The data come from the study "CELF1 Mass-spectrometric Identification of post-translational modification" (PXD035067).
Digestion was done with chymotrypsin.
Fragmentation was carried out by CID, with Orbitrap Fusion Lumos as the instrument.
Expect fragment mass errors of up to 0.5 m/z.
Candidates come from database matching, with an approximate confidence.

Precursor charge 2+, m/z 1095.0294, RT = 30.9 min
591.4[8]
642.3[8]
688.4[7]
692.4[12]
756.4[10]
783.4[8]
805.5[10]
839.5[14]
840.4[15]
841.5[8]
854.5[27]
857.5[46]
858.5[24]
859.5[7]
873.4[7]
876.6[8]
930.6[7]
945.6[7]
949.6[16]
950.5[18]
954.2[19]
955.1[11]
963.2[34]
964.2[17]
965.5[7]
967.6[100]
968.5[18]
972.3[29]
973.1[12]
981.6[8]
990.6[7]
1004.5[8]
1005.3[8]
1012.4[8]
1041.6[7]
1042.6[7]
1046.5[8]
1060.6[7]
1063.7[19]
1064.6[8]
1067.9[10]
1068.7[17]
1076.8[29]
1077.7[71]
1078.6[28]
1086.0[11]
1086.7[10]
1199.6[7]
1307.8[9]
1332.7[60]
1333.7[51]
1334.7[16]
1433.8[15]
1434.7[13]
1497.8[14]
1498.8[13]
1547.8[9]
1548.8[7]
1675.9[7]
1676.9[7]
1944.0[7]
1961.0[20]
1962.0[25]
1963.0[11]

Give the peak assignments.
y6 591.4
y7 692.4
y8 805.5
y9 876.6
y10 990.6
y14 1332.7
y15 1433.8
y16 1547.8
y17 1675.9
b8 642.3
b9 756.4
b10 857.5
b12 1041.6
b14 1199.6
b17 1497.8
b22 1961.0
b10-18 839.5
b10-17 840.4
b22-17 1944.0
precursor-18(2+) 1086.0
b10-17 isotope 841.5
y14 isotope 1333.7
y15 isotope 1434.7
b17 isotope 1498.8
y16 isotope 1548.8
y17 isotope 1676.9
b22 isotope 1962.0

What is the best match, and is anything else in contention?
AAAASAAQNTPSGTNALTTSSSPL 0.99